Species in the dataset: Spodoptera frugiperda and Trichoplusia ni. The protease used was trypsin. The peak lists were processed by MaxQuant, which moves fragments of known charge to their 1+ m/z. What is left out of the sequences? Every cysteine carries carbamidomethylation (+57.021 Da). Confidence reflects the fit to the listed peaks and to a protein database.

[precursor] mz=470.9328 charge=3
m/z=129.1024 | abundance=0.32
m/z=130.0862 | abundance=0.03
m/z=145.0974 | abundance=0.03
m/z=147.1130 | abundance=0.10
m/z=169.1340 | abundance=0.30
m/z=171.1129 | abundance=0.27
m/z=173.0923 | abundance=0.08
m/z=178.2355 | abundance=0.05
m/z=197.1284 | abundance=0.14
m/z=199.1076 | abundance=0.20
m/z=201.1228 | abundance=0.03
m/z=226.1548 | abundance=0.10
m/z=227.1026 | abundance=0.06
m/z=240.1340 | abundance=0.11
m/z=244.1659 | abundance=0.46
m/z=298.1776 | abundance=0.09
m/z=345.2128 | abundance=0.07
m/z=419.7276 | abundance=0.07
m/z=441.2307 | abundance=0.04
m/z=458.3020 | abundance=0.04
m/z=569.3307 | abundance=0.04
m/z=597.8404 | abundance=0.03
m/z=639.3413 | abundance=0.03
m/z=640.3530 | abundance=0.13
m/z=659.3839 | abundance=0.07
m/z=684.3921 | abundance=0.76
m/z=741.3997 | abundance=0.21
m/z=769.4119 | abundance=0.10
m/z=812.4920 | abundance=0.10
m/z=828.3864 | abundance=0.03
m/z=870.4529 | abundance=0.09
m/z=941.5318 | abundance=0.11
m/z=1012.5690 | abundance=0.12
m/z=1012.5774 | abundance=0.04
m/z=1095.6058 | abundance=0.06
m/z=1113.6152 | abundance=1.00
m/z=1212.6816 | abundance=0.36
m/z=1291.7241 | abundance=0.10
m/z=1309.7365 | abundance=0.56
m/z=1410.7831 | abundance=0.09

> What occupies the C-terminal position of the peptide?
K = lysine.

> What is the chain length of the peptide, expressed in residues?
13 residues in total.

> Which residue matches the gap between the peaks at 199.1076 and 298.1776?
A difference of 99.0700 is observed; it matches valine (V), residue mass 99.0684.

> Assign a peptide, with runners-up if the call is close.
TPVTAEKPEITPK, 0.99

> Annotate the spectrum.
y1-H2O 129.1024 | y1-NH3 130.0862 | int(TA-CO) 145.0974 | y1 147.1130 | int(PV-CO) 169.1340 | a2 171.1129 | int(TA) 173.0923 | int(PV) 197.1284 | b2 199.1076 | int(VT) 201.1228 | y2-H2O 226.1548 | int(PE) 227.1026 | y2 244.1659 | b3 298.1776 | y3 345.2128 | y4 458.3020 | y5-H2O 569.3307 | y11-H2O^2 597.8404 | y6 684.3921 | y7 812.4920 | y8 941.5318 | y9 1012.5690 | y10-H2O 1095.6058 | y10 1113.6152 | y11 1212.6816 | y12-H2O 1291.7241 | y12 1309.7365 | precursor 1410.7831